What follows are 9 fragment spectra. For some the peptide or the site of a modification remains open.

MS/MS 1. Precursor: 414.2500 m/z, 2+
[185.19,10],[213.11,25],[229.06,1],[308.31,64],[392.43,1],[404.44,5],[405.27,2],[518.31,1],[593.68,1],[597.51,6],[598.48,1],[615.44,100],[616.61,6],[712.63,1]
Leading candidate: no reliable match

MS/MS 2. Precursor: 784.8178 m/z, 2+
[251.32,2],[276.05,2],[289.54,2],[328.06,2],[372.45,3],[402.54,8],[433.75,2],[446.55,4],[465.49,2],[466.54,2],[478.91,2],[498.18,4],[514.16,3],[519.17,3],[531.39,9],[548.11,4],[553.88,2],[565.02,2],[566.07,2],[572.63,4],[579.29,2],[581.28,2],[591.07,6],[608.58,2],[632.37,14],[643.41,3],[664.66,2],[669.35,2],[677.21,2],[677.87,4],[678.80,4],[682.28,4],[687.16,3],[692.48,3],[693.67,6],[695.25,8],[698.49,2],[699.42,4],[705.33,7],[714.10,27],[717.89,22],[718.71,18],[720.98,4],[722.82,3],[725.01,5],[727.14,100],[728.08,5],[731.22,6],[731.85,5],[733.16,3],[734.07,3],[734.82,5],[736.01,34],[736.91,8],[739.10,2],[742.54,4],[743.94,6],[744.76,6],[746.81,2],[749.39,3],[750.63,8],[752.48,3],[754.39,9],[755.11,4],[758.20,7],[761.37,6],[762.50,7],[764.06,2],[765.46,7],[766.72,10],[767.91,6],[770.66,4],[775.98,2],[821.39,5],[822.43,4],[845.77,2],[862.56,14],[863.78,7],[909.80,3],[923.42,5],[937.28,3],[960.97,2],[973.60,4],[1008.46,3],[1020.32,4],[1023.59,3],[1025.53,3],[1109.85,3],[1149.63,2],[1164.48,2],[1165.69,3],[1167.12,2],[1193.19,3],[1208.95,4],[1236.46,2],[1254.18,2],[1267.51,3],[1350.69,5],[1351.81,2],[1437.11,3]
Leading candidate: AM(+15.99)GTS(+79.97)YTETELNR
Probability: 0.75
Other contenders: AM(+15.99)GT(+79.97)SYTETELNR 0.25
Peak labels for the first candidate: y4 531.39; y5 632.37; precursor-H3PO4 2+ 736.01; y6 761.37; y7 862.56; b8 937.28; y8 1025.53; y11 1350.69; y11 iso1 1351.81

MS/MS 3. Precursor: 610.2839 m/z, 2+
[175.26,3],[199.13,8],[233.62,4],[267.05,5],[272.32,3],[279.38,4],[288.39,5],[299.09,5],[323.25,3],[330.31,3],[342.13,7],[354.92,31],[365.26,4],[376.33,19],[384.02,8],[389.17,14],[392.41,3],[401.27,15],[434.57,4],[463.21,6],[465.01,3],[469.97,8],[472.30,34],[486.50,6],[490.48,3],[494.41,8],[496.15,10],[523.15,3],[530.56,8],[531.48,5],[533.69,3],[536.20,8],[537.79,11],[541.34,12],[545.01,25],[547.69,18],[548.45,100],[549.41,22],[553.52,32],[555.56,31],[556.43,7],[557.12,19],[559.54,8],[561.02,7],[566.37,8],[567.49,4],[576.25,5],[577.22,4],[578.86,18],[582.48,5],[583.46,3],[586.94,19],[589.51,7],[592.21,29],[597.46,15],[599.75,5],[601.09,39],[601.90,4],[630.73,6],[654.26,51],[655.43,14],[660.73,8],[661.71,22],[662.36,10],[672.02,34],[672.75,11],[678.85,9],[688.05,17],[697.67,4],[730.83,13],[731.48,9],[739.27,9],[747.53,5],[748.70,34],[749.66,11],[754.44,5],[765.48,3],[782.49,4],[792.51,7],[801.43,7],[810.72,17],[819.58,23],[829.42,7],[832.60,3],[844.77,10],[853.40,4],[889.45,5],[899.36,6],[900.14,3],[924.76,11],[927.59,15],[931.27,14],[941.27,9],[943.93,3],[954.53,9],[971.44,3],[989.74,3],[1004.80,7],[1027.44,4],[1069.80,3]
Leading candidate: (+42.01)-AASEASIN(+0.98)GSNR
Probability: 0.95
Peak labels: y1 175.26; y3 376.33; b4 401.27; b5 472.30; b6-H2O 541.34; y5 548.45; y5 iso1 549.41; b6 559.54; precursor-H2O 2+ 601.09; y6 661.71; y7-NH3 731.48; y7 748.70; y7 iso1 749.66; y8-H2O 801.43; y8 819.58

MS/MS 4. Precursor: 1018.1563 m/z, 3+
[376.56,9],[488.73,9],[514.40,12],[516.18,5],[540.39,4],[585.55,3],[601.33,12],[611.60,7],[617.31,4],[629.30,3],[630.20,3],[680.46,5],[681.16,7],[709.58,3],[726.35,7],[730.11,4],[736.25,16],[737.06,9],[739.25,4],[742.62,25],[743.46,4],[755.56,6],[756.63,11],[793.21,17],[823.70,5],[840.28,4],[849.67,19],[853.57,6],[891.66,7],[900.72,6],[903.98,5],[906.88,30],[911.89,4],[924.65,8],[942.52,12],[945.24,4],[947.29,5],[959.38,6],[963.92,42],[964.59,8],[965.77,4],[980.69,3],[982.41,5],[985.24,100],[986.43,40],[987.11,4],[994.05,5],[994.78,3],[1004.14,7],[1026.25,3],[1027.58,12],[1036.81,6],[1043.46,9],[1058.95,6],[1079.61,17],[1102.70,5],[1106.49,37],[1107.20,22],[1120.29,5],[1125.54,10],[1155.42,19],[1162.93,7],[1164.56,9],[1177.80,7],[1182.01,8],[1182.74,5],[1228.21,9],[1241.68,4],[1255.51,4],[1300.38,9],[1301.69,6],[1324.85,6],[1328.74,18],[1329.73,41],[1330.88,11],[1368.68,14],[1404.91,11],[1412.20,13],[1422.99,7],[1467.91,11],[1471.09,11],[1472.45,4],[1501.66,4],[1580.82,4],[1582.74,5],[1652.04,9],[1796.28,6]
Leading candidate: no reliable match

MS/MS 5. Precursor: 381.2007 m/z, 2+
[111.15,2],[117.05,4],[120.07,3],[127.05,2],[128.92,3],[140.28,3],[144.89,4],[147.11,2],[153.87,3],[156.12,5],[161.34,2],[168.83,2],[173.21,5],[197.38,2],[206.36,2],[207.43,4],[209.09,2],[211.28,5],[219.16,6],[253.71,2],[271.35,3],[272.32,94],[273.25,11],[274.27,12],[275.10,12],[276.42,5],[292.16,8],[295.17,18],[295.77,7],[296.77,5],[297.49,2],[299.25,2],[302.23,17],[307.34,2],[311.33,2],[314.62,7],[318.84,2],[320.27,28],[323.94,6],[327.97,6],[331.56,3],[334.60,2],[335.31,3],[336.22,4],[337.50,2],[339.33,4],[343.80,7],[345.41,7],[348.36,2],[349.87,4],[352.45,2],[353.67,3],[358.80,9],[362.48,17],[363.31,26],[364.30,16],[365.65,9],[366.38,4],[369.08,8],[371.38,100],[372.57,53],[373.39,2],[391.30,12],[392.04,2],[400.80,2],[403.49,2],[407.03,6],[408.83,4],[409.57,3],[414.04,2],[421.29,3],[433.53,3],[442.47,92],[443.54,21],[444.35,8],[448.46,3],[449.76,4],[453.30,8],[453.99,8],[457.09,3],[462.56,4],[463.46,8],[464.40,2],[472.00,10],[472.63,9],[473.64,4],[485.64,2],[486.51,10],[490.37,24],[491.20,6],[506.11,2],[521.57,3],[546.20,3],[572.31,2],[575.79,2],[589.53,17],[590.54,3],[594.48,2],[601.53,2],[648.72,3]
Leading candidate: N(+0.98)GFAVPR
Probability: 0.98
Peak labels: b2-NH3 156.12; b2 173.21; y2 272.32; a3 292.16; b3-H2O 302.23; b3 320.27; a4 363.31; y3 371.38; b4 391.30; y4 442.47; y4 iso1 443.54; b5 490.37; b5 iso1 491.20; y5 589.53; y5 iso1 590.54

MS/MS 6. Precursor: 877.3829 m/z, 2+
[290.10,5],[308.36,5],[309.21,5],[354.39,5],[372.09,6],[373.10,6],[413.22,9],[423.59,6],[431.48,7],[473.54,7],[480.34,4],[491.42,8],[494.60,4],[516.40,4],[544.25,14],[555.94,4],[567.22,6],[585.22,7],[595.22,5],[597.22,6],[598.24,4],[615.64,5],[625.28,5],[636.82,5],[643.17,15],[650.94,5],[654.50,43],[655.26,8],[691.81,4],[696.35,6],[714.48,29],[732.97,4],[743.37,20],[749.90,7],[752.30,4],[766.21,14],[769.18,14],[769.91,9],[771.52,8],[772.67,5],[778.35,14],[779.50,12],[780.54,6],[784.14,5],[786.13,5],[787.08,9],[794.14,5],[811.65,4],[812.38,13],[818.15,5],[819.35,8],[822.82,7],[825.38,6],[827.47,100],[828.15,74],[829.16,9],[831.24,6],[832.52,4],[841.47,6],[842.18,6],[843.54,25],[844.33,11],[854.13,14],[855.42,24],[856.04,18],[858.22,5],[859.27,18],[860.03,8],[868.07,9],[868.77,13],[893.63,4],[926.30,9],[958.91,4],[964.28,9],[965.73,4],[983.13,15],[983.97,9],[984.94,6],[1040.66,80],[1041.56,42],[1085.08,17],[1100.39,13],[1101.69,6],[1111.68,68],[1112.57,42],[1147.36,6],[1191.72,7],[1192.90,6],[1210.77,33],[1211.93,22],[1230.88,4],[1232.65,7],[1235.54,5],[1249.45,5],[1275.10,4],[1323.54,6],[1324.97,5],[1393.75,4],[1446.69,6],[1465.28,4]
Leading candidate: N(+0.98)GEEIVAGDDVYGGSDR
Probability: 0.98
Peak labels: b4-H2O 413.22; y5 491.42; a5 516.40; y6 654.50; b7 714.48; b8 771.52; b8 iso1 772.67; precursor-H2O 2+ 868.77; y10 1040.66; y10 iso1 1041.56; y11 1111.68; y11 iso1 1112.57; y12 1210.77; y12 iso1 1211.93

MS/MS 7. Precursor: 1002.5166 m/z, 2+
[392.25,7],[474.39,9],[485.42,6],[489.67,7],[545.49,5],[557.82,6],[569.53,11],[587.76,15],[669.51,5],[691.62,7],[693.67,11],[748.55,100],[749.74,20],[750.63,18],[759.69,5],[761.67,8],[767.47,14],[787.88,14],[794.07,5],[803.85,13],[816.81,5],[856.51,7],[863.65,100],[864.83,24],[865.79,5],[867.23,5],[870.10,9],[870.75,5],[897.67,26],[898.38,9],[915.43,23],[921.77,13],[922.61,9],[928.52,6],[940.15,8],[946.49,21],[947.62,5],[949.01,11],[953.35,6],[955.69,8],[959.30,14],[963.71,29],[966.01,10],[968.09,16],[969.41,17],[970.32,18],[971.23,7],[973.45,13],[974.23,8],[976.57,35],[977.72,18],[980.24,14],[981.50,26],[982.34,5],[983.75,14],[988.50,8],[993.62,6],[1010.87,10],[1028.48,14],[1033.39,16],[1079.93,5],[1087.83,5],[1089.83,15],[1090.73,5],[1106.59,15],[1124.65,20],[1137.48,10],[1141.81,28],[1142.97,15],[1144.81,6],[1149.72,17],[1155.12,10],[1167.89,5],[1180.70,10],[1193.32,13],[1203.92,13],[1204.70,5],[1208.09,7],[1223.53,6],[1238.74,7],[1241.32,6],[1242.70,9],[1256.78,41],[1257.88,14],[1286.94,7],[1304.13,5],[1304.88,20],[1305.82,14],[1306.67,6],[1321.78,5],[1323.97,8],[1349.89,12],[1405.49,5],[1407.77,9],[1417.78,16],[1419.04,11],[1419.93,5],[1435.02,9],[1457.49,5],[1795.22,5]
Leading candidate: LPGYGVITNIIN(+0.98)GGLEC(+57.02)GR
Probability: 0.99
Peak labels: y3 392.25; y10 2+ 545.49; b6-H2O 569.53; y6 691.62; y7 748.55; y7 iso1 749.74; y15 2+ 787.88; y8 863.65; y8 iso1 864.83; b9-H2O or y17 2+ 897.67; y9 976.57; y9 iso1 977.72; precursor-H2O 2+ 993.62; b10-H2O 1010.87; y10 1089.83; y10 iso1 1090.73; b11 1141.81; b11 iso1 1142.97; y11 1203.92; b12-H2O 1238.74; b12 1256.78; b12 iso1 1257.88; y12 1304.88; y12 iso1 1305.82; y13 1417.78

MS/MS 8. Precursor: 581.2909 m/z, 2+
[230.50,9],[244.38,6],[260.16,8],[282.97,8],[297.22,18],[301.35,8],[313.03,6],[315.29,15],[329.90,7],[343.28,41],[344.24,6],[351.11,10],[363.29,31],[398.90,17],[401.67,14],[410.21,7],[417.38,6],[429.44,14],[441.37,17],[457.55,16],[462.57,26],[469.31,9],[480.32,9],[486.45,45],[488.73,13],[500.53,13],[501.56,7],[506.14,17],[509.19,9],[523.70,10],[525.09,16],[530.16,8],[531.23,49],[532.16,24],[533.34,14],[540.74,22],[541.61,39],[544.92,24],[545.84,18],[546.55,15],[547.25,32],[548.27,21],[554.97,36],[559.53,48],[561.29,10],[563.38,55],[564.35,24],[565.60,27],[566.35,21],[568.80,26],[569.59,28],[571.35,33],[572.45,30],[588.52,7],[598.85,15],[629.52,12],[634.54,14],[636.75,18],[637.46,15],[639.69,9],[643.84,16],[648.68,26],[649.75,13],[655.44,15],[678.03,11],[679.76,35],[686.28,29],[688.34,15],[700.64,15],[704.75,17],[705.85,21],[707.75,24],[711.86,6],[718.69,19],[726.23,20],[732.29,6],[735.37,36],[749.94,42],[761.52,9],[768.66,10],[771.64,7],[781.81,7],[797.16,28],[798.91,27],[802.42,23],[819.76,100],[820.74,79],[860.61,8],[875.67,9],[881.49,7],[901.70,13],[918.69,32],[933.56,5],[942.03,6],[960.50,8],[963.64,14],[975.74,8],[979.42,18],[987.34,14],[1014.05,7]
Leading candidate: N(+0.98)AGVNGSVVSEK
Probability: 0.98
Peak labels: b3 244.38; a4 315.29; b4 343.28; y3 363.29; a5 429.44; b5 457.55; y4 462.57; y6 648.68; y6 iso1 649.75; b8 700.64; a9 771.64; y8 819.76; y9 918.69; y10 975.74

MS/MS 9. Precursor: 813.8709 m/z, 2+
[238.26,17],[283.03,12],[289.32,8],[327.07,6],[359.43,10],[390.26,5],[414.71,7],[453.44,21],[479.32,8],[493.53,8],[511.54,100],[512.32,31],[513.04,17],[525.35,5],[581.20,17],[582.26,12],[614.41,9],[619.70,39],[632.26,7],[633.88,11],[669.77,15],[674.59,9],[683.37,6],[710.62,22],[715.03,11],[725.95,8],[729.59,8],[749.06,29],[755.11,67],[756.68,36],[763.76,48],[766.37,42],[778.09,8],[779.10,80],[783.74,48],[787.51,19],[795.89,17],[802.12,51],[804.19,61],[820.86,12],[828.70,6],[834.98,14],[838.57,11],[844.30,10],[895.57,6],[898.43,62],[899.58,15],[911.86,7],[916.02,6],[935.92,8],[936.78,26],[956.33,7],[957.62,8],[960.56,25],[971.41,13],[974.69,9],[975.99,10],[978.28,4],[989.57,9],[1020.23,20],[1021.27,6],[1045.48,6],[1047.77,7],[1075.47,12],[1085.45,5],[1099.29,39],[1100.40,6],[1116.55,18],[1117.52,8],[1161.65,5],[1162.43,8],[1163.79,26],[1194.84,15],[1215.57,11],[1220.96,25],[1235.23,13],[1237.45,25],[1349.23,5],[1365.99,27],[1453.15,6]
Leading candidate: TC(+57.02)QPQNN(+0.98)GSGAPPAAR
Probability: 0.99
Peak labels: b3 390.26; y5-H2O 493.53; y5 511.54; y13 2+ 619.70; y14 2+ 683.37; b6 729.59; y15 2+ 763.76; y9 783.74; b7 844.30; y10 898.43; y10 iso1 899.58; a9 960.56; b9-NH3 971.41; b10 1045.48; b11 1116.55; b11 iso1 1117.52; y14 1365.99

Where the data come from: This one is from Arabidopsis thaliana. The study identifies Arabidopsis proteins whose phosphorylation changes quickly after hyperosmotic stress (5 min of 0.3 M mannitol). Discovery runs used reciprocal 15N metabolic labeling, each run mixing a treated and a control sample. SCX fractions of the soluble fraction were TiO2-enriched and analysed on an LTQ Orbitrap; targeted SRM validation was done separately. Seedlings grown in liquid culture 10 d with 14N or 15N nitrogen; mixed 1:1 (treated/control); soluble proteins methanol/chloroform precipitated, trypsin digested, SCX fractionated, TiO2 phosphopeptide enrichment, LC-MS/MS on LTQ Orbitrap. The instrument was LTQ Orbitrap. Fragment masses are of low resolution, good to about 0.5 m/z.